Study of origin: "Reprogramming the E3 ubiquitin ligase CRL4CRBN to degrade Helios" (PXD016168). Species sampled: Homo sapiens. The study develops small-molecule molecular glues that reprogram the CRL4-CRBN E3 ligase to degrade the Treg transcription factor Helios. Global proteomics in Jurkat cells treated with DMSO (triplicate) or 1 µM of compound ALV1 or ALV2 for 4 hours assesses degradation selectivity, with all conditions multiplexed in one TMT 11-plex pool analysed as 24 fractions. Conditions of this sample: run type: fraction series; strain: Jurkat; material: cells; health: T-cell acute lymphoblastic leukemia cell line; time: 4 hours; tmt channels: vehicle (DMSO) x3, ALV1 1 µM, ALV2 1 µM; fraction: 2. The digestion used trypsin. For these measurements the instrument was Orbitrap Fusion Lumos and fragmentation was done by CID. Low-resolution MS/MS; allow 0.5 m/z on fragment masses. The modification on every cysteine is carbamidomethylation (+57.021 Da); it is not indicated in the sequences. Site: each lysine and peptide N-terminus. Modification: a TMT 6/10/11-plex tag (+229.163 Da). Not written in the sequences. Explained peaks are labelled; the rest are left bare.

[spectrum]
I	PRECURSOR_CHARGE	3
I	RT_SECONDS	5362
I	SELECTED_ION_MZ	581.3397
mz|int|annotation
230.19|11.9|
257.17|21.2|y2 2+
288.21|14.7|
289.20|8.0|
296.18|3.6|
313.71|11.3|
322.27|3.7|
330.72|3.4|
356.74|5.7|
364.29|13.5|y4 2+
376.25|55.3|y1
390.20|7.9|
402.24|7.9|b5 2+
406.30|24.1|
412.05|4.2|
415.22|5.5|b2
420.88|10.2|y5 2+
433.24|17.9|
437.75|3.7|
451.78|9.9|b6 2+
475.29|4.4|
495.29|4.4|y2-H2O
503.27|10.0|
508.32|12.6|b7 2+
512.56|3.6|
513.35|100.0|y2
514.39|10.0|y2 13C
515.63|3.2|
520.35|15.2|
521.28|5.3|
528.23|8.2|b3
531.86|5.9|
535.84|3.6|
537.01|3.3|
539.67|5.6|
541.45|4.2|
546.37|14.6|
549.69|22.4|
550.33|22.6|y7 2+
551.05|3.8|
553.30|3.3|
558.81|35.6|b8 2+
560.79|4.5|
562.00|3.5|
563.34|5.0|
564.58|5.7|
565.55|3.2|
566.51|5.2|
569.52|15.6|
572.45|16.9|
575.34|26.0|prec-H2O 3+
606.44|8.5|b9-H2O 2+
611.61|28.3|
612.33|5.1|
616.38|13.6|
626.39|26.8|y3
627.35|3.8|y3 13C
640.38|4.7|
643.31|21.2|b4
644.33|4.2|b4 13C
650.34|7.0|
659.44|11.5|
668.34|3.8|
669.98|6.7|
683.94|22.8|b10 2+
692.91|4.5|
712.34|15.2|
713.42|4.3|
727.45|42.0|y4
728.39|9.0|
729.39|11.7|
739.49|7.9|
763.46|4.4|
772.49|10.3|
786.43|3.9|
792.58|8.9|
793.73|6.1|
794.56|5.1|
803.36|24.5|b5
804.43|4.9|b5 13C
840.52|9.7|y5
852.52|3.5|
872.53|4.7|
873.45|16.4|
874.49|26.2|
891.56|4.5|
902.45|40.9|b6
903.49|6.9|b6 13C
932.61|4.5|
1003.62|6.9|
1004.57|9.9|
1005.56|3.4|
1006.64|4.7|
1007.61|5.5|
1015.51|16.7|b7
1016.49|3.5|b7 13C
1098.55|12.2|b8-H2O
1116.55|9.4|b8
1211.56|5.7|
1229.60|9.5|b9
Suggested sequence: GQLDCVITLHK
How sure: 99%
Runners-up: none found
Modified residues: only the fixed ones; Backbone bonds with an ion: 9 of 10; Precursor neutral mass: 1740.997 Da; Stretches of unproven order: G1-Q2